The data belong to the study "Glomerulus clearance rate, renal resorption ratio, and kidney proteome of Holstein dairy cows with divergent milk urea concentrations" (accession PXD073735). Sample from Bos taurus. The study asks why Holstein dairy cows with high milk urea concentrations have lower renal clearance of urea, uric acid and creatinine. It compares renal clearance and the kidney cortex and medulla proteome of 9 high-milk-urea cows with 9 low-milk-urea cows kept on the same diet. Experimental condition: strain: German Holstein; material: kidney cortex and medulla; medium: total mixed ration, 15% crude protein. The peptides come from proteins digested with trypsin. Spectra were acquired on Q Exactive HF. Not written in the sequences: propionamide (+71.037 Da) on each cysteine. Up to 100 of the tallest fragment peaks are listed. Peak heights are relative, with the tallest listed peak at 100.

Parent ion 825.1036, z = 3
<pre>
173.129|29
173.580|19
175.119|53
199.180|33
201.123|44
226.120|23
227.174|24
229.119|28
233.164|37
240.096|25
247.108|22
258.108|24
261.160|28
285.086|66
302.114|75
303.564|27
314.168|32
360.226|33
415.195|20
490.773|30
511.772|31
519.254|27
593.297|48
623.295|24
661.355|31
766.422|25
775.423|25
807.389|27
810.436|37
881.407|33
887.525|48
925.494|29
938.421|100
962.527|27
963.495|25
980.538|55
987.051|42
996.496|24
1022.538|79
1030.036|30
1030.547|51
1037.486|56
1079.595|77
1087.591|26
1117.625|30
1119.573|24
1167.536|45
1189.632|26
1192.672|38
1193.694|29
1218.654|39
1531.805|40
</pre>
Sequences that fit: {"WDLSAQQIAELTTELIEQTKR": "90%"}
Molecular formula: C108H177N29O37
Precursor error: +1.2 ppm
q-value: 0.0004
Taxon: Bos taurus
Fragment annotation: 175.119 y1 | 661.355 y5 | 887.525 y7 | 1117.625 y9 | 1218.654 y10 | 1531.805 y13 | 766.422 y13++ | 1030.036 y18++ | 302.114 b2 | 415.195 b3 | 996.496 b9-NH3 | 314.168 int IAE
Probably mixed in: DKPEGLAVVAVLIEVGSSNPAYDK/3 at m/z 824.44, with 810.436 b8 | 938.421 y9 | 980.538 b10 | 1037.486 y10